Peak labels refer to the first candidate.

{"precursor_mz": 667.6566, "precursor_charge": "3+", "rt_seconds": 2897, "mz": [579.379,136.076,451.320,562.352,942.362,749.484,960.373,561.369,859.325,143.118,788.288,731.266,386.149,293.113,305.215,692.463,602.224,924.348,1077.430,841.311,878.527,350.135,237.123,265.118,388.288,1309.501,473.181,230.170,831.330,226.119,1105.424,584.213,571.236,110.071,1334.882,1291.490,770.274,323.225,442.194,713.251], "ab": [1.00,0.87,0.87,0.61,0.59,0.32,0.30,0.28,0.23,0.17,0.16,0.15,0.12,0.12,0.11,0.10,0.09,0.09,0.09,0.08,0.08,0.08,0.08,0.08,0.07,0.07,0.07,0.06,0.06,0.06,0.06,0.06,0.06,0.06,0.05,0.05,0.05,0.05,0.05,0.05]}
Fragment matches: 451.320 is y1 | 579.379 is y2 | 692.463 is y3 | 749.484 is y4 | 878.527 is y5 | 386.149 is b3 | 473.181 is b4 | 602.224 is b5 | 731.266 is b6 | 788.288 is b7 | 859.325 is b8 | 960.373 is b9 | 1309.501 is b12 | 561.369 is y2-H2O | 562.352 is y2-NH3 | 584.213 is b5-H2O | 713.251 is b6-H2O | 770.274 is b7-H2O | 841.311 is b8-H2O | 942.362 is b9-H2O | 1105.424 is b10-H2O | 1291.490 is b12-H2O | 831.330 is a8 | 226.119 is int. PQ | 237.123 is int. TY-CO | 265.118 is int. TY | 293.113 is int. YE | 350.135 is int. YEG | 442.194 is int. PQSE | 571.236 is int. PQSEE | 136.076 is Imm-Y | 305.215 is whole tag
ID: C[Carbamidomethyl]PQSEEGATYEGIQK[TMTpro]
Match confidence: 98%
Next best: none in contention
Backbone bonds with an ion: 12 of 14
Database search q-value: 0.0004
Neutral mass: 1999.948 Da
Residues the ladder does not order: C1-Q3

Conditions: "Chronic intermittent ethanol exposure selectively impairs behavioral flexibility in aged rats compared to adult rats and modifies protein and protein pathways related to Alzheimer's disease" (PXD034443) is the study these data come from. The biological source of the sample is Rattus norvegicus. Hippocampus homogenized in 8 M urea/HEPES by sonication, reduced with TCEP, alkylated with iodoacetamide, trypsin digested; TMTpro labelled, fractionated, phosphopeptides enriched for phospho runs; analysed on Q Exactive HF. Proteins were digested with trypsin. The instrument was Q Exactive HF.